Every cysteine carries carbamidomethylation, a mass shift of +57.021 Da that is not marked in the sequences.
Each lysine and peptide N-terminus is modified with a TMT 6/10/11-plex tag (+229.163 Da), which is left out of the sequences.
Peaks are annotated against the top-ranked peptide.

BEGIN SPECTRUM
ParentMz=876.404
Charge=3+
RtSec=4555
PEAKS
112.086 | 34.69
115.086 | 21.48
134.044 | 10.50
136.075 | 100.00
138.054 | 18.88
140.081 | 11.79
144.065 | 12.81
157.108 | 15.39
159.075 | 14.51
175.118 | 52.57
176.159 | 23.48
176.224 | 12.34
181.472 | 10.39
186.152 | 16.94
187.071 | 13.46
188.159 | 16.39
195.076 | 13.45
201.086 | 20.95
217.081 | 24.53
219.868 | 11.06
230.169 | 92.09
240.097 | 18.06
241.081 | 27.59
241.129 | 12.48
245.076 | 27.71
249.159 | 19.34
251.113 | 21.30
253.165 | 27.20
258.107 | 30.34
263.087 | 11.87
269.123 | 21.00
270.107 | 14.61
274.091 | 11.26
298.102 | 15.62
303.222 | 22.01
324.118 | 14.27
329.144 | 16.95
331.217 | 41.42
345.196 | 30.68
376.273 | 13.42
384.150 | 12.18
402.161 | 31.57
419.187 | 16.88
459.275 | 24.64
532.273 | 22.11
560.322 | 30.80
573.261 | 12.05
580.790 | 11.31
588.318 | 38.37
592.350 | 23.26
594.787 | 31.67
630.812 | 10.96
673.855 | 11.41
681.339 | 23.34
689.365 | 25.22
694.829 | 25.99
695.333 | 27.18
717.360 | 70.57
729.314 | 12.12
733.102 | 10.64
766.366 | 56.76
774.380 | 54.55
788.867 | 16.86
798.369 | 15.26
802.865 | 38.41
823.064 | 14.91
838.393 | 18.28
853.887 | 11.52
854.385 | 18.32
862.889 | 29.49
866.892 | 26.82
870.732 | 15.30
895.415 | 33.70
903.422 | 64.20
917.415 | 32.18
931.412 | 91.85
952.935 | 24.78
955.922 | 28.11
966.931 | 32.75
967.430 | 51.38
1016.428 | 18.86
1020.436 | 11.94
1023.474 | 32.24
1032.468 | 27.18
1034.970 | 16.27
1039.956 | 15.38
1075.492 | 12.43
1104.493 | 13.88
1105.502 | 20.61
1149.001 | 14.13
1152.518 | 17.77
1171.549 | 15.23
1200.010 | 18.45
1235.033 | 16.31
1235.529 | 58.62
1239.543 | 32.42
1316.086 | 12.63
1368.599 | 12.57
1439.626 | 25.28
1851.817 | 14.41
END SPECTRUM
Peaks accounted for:
  136.075 imm(Y)
  230.169 whole tag
  931.412 b14²⁺
  717.360 b4
  903.422 b6
  766.366 y6
  774.380 b5
  967.430 b15²⁺ iso1
  331.217 b1
  802.865 b12²⁺
  588.318 b3
  112.086 imm(R-NH3)
  895.415 y7
  966.931 b15²⁺
  1239.543 y10
  1023.474 y8
  594.787 b8²⁺
  402.161 y3-NH3
  560.322 a3
  258.107 internal-QE
  862.889 y14²⁺
  955.922 y16²⁺
  245.076 y2-H2O
  695.333 y5
  1032.468 b7
  866.892 b13²⁺
  694.829 b10²⁺
  1439.626 y12
  689.365 a4
  459.275 b2
  217.081 internal-ES
  532.273 y4
  303.222 a1
  201.086 internal-AE
  854.385 y14-NH3²⁺
  240.097 internal-QE-H2O
  1152.518 y9
  329.144 internal-QEA
  419.187 y3
  1039.956 b16-NH3²⁺
  870.732 precursor-NH3³⁺
  798.369 y13²⁺
  1171.549 b8-NH3
  159.075 internal-EG-CO
  1149.001 y19²⁺
  187.071 internal-EG
  1368.599 y11
  1020.436 y17²⁺
  263.087 y2
  853.887 y14-H2O²⁺
  134.044 y1
Ranking:
#1 TQEEGEERAESEQEAYLRED 0.99
Mods: only the fixed ones; Chemical formula: C104[13C]4H168N29[15N]O46; Monoisotopic mass: 2626.1834 Da; Explained intensity: 64%; Backbone bonds with an ion: 19 of 19; Source protein: Diablo IAP-binding mitochondrial protein (DIABLO, Q9NR28); Measured neutral mass: 2626.190 Da; Residues the ladder does not order: none

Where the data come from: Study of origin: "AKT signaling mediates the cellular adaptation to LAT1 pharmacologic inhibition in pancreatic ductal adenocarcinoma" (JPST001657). Sample: Homo sapiens. Experimental condition: strain: MIA PaCa-2; material: cells. The digest was prepared with trypsin. The instrument used was Q Exactive.